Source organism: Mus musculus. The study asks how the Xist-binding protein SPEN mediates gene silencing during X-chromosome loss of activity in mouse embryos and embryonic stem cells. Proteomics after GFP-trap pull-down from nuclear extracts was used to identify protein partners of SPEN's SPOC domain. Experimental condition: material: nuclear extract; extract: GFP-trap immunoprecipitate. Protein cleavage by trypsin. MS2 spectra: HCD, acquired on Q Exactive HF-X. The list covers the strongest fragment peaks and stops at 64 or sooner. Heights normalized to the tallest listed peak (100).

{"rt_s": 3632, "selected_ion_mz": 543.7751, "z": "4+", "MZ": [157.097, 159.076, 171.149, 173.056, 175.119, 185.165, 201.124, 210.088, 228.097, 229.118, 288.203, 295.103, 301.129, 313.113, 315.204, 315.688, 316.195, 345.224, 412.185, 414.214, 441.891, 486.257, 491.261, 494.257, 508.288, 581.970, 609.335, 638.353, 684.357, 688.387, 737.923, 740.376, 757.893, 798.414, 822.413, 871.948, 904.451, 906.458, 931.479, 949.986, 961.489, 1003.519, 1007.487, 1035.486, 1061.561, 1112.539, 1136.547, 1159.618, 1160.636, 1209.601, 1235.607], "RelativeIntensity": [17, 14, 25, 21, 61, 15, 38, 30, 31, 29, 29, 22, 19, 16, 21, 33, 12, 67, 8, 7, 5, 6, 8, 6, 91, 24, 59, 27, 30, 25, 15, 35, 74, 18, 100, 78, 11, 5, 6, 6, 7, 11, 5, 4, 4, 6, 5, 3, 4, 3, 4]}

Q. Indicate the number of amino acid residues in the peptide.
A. 19 residues.

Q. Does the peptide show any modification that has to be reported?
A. The answer is no.

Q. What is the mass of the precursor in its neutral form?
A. It is 2171.071 Da, since (m/z − 1.00728) × 4 gives that value.

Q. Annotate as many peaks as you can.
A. y1 175.119, y3 345.224, y4 508.288, y5 609.335, y6 740.376, y9 1112.539, y11++ 684.357, y12++ 757.893, y13++ 822.413, y14++ 871.948, y16++ 949.986, b2 173.056, y4-NH3 491.261, b4-H2O 313.113, b5-H2O 412.185, int GV 157.097, int GT 159.076, int VE-CO 201.124, int VE 229.118

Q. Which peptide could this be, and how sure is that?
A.
1. DGTGVVEFVRKEDMTYAVR [99%]

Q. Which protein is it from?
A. Serine/arginine-rich splicing factor 1 (Srsf1, Q6PDM2), residues 155 to 173.

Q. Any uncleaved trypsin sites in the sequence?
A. 2: after R10 and K11.